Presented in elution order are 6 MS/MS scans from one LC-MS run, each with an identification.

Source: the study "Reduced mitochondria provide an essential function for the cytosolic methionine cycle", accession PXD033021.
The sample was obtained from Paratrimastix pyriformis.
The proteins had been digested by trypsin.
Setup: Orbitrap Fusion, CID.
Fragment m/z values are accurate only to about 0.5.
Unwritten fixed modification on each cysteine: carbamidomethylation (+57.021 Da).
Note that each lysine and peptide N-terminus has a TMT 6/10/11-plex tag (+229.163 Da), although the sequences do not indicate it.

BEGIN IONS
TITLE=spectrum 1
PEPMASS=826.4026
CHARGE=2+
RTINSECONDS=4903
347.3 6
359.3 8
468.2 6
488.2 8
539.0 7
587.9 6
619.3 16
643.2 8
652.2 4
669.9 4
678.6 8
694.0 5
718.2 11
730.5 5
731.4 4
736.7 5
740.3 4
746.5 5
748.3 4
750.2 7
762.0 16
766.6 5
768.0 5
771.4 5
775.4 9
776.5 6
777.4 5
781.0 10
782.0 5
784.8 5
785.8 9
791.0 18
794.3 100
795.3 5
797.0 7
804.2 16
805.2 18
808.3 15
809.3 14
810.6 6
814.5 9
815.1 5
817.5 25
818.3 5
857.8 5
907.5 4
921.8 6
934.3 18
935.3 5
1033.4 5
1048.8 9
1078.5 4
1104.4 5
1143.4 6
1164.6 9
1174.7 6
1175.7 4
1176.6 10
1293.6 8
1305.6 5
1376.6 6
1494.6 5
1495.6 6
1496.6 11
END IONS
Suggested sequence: EEMVGCLQEATR
Certainty: 99%
Lower-ranked matches: none
PTMs: only the fixed ones
Peak identities:
347.3 y3
359.3 b1
488.2 b2
619.3 b3
718.2 b4
775.4 b5
776.5 b5 M+1
817.5 prec-H2O²⁺
907.5 a6
934.3 y8
935.3 y8 M+1
1164.6 y10
1176.6 b8
1293.6 y11
1305.6 b9
1376.6 b10

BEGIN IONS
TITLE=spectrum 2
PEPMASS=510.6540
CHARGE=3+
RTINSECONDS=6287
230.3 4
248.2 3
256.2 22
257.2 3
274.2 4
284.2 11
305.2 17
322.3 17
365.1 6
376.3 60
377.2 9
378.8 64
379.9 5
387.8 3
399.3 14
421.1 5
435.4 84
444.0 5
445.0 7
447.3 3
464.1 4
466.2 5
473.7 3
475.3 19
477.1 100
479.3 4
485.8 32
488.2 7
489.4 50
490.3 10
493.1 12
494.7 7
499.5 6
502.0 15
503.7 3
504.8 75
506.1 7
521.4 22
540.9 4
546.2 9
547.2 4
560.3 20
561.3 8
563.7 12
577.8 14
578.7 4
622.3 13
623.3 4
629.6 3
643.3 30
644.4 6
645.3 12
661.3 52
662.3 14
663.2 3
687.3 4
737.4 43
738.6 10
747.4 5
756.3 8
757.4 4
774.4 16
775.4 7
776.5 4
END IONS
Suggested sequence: FEHILTAIK
Certainty: 99%
Lower-ranked matches: none
PTMs: only the fixed ones
Peak identities:
322.3 b3²⁺ or y4-H2O²⁺
376.3 y1
378.8 b4²⁺
387.8 y5²⁺
435.4 b5²⁺
485.8 b6²⁺
488.2 b2-H2O
489.4 y2
490.3 y2 M+1
504.8 prec-H2O³⁺
506.1 b2
521.4 b7²⁺
560.3 y3
561.3 y3 M+1
577.8 b8²⁺ or y8²⁺
643.3 b3
661.3 y4
662.3 y4 M+1
756.3 b4
757.4 b4 M+1
774.4 y5
775.4 y5 M+1

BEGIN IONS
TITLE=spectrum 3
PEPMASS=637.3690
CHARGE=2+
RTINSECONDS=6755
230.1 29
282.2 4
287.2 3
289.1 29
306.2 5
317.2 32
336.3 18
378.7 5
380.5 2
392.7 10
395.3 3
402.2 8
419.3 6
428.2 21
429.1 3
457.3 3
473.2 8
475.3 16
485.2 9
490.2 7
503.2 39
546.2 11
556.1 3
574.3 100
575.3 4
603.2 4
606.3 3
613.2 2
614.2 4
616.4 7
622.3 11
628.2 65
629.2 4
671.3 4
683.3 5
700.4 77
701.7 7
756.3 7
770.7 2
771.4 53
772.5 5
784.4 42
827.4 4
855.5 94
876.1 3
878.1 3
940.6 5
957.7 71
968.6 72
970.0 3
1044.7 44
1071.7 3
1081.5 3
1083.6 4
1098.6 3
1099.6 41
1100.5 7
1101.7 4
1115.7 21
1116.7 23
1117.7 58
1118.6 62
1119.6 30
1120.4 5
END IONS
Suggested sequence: SWAPIAIMR
Certainty: 99%
Lower-ranked matches: none
PTMs: only the fixed ones
Peak identities:
289.1 a1 or y2-NH3
306.2 y2
317.2 b1
402.2 y3-NH3
419.3 y3
473.2 y4-NH3
475.3 a2
485.2 b2-H2O
490.2 y4
503.2 b2
546.2 a3
574.3 b3
575.3 b3 M+1
628.2 prec-H2O²⁺
671.3 b4
683.3 y6-NH3
700.4 y6
771.4 y7
772.5 y7 M+1
784.4 b5
855.5 b6
957.7 y8
968.6 b7
1081.5 b8-H2O
1099.6 b8
1100.5 b8 M+1

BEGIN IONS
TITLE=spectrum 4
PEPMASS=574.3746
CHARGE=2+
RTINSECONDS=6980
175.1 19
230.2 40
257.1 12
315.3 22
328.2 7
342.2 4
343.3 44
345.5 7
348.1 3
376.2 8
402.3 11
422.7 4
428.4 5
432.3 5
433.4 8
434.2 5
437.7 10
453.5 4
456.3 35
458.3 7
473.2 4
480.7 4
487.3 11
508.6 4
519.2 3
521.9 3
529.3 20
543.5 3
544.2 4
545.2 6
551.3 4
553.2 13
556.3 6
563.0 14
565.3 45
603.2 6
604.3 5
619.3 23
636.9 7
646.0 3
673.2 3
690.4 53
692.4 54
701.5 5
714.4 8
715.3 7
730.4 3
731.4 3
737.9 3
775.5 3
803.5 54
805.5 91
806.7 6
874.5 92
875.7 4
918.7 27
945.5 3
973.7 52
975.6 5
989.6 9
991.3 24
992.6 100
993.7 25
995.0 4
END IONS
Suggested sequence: LLYALAVR
Certainty: 99%
Lower-ranked matches: none
PTMs: only the fixed ones
Peak identities:
175.1 y1
230.2 y4²⁺
257.1 y2-NH3
315.3 a1
328.2 y3-NH3
343.3 b1
428.4 a2
456.3 b2
458.3 y4
529.3 y5
565.3 prec-H2O²⁺
619.3 b3
690.4 b4
692.4 y6
775.5 a5
803.5 b5
805.5 y7
806.7 y7 M+1
874.5 b6
875.7 b6 M+1
973.7 b7

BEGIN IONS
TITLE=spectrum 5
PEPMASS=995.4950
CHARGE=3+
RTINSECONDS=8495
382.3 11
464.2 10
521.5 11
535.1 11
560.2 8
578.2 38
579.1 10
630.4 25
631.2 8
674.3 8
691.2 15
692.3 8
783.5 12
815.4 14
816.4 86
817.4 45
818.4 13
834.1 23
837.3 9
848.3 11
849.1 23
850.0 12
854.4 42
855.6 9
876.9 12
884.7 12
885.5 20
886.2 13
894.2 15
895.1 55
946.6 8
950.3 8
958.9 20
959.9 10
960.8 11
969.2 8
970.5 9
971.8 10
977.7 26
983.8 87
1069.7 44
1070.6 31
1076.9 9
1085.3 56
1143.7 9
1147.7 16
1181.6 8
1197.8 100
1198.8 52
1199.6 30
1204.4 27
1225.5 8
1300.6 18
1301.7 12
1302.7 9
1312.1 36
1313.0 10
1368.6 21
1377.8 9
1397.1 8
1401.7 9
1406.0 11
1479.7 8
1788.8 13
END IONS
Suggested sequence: LGVMWPGVQPTSTTTDTEYLNTMGR
Certainty: 99%
Lower-ranked matches: none
PTMs: only the fixed ones
Peak identities:
382.3 b2-H2O
464.2 y4
560.2 y5-H2O
578.2 y5
579.1 y5 M+1
630.4 b4
631.2 b4 M+1
674.3 y6-NH3
691.2 y6
692.3 y6 M+1
783.5 b13-H2O²⁺
816.4 b5
817.4 b5 M+1
834.1 b14-H2O²⁺
854.4 y7
884.7 b15-H2O²⁺
885.5 y16-H2O²⁺ or a6
950.3 y17-NH3²⁺
970.5 b7
983.8 y8
1069.7 b8
1070.6 b8 M+1
1085.3 y20²⁺
1147.7 b19²⁺
1181.6 y10-H2O
1197.8 b9
1198.8 b9 M+1
1204.4 b20²⁺
1300.6 y11
1301.7 y11 M+1
1312.1 b22²⁺
1401.7 y12
1406.0 b24²⁺

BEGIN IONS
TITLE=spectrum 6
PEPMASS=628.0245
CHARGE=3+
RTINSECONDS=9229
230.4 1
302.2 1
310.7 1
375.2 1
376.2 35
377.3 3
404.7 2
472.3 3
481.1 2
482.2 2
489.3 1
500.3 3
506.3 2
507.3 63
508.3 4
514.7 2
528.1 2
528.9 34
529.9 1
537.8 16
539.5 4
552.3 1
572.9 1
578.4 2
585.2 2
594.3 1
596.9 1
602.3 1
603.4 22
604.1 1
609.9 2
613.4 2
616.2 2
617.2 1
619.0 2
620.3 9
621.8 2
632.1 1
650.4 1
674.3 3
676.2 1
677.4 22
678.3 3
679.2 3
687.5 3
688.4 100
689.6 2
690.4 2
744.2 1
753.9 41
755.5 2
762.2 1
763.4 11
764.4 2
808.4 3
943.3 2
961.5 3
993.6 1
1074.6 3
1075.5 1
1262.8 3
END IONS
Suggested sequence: FSADLPTLMGIMK
Certainty: 99%
Lower-ranked matches: none
PTMs: only the fixed ones
Peak identities:
376.2 y1
377.3 b1
472.3 b7-H2O²⁺
507.3 y2
508.3 y2 M+1
528.9 b8-H2O²⁺
537.8 b8²⁺
603.4 b9²⁺ or y3-NH3
620.3 y3
674.3 y10²⁺
677.4 y4
678.3 y4 M+1
688.4 b11²⁺
763.4 b5
764.4 b5 M+1
808.4 y5
961.5 b7
1074.6 b8
1075.5 b8 M+1
1262.8 b10